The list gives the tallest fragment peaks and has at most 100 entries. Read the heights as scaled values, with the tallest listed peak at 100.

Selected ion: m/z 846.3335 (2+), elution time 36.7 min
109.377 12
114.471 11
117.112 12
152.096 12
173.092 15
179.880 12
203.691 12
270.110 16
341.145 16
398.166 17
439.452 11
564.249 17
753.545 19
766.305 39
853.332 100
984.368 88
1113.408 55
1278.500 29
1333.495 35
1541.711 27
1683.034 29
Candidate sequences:
1. EASAGYEMSSDEC(+57.02)QK	0.90
Monoisotopic mass: 1690.6451 Da; Share of listed intensity explained: 68%; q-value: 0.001; From protein: GH27752p (Dmel\CG8813, Q9VQI4); Protein positions: 191-205; Organism: Drosophila melanogaster; Observed mass: 1690.652 Da; Residues whose order the peaks leave open: E1-A4, G5-Y6, S10-D11, E12-K15
Annotation:
853.33 y7+
984.37 y8+
1113.41 y9+
766.31 y6+
1333.50 y11+
564.25 y4+
398.17 b5-H2O+
341.15 b4-H2O+
270.11 b3-H2O+
173.09 a2+

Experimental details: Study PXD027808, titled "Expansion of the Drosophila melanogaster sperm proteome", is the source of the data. Organism: Drosophila melanogaster. Conditions of this sample: strain: w1118; material: sperm from seminal vesicles; time: 7 days old; medium: cornmeal medium. Digestion: trypsin. Recorded on Q Exactive.